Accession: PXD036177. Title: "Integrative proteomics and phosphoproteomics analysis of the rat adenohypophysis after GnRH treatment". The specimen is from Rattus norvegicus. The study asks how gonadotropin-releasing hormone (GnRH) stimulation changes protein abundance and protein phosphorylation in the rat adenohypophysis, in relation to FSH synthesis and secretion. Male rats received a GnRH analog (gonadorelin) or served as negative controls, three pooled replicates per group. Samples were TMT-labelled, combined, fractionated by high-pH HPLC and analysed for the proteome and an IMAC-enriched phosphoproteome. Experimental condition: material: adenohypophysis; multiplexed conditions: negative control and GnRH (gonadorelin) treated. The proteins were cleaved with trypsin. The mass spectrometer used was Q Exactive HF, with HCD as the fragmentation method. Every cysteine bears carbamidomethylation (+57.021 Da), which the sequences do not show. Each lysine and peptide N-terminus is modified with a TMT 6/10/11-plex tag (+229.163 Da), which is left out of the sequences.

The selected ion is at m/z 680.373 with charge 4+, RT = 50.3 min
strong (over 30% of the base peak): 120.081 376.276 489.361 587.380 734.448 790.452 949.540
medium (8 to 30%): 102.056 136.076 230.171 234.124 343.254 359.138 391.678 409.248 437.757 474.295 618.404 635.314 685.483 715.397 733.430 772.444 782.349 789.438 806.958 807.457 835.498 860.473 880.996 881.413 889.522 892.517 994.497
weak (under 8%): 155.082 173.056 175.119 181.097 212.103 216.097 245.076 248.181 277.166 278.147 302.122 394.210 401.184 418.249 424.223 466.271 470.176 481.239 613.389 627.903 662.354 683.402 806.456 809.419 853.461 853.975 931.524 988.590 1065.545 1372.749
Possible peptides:
* IMLFTGGPPTQGPGM(ox)VVGDELK (very strong, 99%)
PTMs: oxidation on M15
Molecular formula: C116[13C]8H202N26[15N]2O35S2
Bond coverage: 15 of 21
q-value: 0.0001
Observed mass: 2717.463 Da
Peak identities:
376.276 → y1
489.361 → y2
618.404 → y3
733.430 → y4
790.452 → y5
889.522 → y6
988.590 → y7
343.254 → b1
474.295 → b2
587.380 → b3
734.448 → b4
835.498 → b5
892.517 → b6
949.540 → b7
1372.749 → b11
772.444 → y5-H2O
931.524 → b7-H2O
155.082 → internal GP
173.056 → internal GD
212.103 → internal GGP
216.097 → internal TGG
245.076 → internal DE
359.138 → internal GPGM(ox)
401.184 → internal PGM(ox)V
424.223 → internal PPTQ
481.239 → internal PPTQG
102.056 → imm. E
120.081 → imm. F
230.171 → intact tag